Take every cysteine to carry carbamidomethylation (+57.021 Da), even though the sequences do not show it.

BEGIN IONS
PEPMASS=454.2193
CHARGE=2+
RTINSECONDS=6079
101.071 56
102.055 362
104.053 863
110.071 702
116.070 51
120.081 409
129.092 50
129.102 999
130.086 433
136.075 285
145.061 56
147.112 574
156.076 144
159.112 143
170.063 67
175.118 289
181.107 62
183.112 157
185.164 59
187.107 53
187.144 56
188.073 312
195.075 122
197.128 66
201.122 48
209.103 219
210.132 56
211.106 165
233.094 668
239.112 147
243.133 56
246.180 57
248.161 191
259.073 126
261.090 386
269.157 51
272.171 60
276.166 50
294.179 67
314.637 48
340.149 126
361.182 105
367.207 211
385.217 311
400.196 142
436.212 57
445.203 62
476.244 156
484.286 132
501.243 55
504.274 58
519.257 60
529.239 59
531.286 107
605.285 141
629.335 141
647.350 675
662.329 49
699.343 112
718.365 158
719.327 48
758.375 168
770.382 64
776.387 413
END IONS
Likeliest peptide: MEYVHTK, firm
Modified residues: none
Theoretical neutral mass: 906.4269 Da
Error: -3.2 ppm
Explained intensity: 64%
Cleavages seen: 6 of 6
Source protein: Casein kinase I isoform gamma-2 (CSNK1G2, P78368)
Location: 153-159
Species: Homo sapiens
Peak annotations:
102.055: imm E
104.053: imm M
110.071: imm H
129.102: y1-H2O
130.086: y1-NH3
136.075: imm Y
147.112: y1
233.094: a2
239.112: int HT
248.161: y2
261.090: b2
367.207: y3-H2O
385.217: y3
400.196: int YVH
484.286: y4
501.243: int YVHT
529.239: int EYVH
629.335: y5-H2O
647.350: y5
758.375: y6-H2O
776.387: y6

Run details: Species of origin: Homo sapiens. Sample details: extract: multidrug inhibitor bead kinase enrichment; method: 2 m monolithic silica-C18 column, Q Exactive. Enzyme used for proteolysis: trypsin. Peptides were fragmented with HCD.